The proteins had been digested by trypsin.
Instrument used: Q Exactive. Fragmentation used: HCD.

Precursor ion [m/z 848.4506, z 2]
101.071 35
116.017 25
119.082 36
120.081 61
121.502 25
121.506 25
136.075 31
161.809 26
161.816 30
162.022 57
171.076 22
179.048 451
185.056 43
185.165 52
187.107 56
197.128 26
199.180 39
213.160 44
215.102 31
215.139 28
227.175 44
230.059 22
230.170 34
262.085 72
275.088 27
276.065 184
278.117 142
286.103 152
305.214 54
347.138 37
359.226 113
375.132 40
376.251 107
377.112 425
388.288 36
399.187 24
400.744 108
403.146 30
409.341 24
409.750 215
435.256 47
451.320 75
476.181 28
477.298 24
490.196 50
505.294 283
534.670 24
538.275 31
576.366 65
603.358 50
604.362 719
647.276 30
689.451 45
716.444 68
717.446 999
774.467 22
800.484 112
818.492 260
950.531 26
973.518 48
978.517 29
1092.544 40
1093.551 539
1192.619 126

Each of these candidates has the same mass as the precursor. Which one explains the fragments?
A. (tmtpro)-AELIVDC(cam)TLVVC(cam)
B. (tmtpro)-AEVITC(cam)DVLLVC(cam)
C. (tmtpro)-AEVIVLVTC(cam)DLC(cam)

Candidate B.

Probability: 99%
Peak assignments:
  717.446 b4
  604.362 b3
  1093.551 b7
  179.048 y1
  377.112 internal TC(cam)D
  505.294 b2
  818.492 b5
  276.065 internal C(cam)D
  278.117 y2
  1192.619 b8
  800.484 b5-H2O
  376.251 b1
  262.085 internal TC(cam)
  576.366 a3
  187.107 internal DV-CO
  305.214 tag ion
  185.165 internal VI-CO
  490.196 internal ITC(cam)D
  603.358 y5
  689.451 a4
  227.175 internal LL
  213.160 internal VI
  375.132 internal C(cam)DV
  1092.544 y9
  199.180 internal LL-CO
  215.102 internal DV
  978.517 b6
  476.181 internal TC(cam)DV
  215.139 internal IT
  950.531 a6
  197.128 internal IT-H2O
  477.298 a2